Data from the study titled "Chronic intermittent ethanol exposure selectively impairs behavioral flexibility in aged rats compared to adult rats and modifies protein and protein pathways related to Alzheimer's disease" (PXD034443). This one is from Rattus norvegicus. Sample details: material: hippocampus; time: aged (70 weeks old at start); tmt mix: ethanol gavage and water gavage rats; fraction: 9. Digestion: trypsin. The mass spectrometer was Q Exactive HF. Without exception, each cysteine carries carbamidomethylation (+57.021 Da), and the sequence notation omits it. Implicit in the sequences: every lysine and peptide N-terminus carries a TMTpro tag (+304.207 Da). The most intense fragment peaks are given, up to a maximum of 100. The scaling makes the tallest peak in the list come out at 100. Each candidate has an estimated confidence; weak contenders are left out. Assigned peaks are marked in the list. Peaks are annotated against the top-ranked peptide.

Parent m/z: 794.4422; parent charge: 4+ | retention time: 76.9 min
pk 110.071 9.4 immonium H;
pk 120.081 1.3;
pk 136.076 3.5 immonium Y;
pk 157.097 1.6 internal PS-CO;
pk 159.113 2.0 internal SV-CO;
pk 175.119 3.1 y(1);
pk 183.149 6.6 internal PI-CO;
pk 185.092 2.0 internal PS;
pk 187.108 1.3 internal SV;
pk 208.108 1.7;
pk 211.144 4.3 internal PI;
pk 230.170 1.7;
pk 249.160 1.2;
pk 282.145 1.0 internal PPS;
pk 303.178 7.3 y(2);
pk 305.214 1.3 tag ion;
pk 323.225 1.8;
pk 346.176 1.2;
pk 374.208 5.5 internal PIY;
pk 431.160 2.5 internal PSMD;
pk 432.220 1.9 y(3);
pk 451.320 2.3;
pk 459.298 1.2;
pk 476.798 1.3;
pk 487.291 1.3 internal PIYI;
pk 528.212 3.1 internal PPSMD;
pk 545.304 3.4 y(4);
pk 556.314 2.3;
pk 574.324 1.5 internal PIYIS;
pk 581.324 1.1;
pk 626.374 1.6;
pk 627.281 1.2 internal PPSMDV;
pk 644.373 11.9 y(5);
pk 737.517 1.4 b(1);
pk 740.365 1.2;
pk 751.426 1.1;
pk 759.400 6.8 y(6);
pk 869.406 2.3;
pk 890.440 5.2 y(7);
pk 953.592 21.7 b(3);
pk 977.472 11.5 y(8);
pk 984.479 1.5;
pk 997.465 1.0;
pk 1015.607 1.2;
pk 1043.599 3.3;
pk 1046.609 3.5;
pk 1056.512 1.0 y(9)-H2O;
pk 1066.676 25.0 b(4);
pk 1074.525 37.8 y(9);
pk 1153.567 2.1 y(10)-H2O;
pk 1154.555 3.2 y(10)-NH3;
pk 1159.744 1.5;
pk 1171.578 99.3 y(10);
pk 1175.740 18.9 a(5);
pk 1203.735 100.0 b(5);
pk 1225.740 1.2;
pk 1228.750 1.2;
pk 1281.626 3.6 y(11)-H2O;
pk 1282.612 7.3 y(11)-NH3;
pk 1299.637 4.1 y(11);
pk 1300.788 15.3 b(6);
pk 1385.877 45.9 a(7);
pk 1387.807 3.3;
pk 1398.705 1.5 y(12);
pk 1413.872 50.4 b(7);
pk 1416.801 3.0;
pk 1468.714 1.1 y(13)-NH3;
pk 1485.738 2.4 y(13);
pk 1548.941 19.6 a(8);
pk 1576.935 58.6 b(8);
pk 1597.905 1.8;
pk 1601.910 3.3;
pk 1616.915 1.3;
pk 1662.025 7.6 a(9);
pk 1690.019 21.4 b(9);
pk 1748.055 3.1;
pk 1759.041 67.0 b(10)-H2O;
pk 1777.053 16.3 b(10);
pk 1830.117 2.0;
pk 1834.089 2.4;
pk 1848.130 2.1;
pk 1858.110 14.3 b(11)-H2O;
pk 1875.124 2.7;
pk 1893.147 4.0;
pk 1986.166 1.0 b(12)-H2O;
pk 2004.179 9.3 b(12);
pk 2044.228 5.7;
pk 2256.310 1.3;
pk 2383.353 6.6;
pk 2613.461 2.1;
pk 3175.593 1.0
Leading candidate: KTDLHPIYISVQPPSMDVLEQR
Match confidence: 0.99
Modified residues: only the fixed ones
Explained intensity: 90%
Backbone bonds with an ion: 20 of 21
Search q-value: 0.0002
Species: Rattus norvegicus
Neutral mass: 3173.740 Da
Order not fixed by the main ion series: T2-D3